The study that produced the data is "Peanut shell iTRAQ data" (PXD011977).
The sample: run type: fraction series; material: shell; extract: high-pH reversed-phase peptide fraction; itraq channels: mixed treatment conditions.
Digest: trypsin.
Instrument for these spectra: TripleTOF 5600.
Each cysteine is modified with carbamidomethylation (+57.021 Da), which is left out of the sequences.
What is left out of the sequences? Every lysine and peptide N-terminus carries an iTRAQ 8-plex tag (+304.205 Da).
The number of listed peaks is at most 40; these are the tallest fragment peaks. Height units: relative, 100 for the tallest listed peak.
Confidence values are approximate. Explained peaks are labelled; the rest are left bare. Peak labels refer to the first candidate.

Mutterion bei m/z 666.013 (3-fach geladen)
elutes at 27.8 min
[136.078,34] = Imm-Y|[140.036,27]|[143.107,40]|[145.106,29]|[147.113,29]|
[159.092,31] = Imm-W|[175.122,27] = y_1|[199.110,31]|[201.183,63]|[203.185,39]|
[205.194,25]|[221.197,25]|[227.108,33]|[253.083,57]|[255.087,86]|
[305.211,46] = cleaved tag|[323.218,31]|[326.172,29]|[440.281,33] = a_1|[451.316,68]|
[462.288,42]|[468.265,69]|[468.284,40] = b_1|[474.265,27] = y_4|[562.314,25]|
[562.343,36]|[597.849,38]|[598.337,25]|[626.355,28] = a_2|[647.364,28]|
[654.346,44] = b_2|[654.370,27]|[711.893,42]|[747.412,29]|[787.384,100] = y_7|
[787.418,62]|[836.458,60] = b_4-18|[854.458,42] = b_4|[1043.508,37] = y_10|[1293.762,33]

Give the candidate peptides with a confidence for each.
YWLSVGAQPSEAVER
Chance of being right: 99%

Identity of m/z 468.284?
m/z 468.284 = b_1; the first residue (Y), charge 1+.

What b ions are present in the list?
b1, b2 and b4.

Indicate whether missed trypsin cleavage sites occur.
Missed cleavages: none.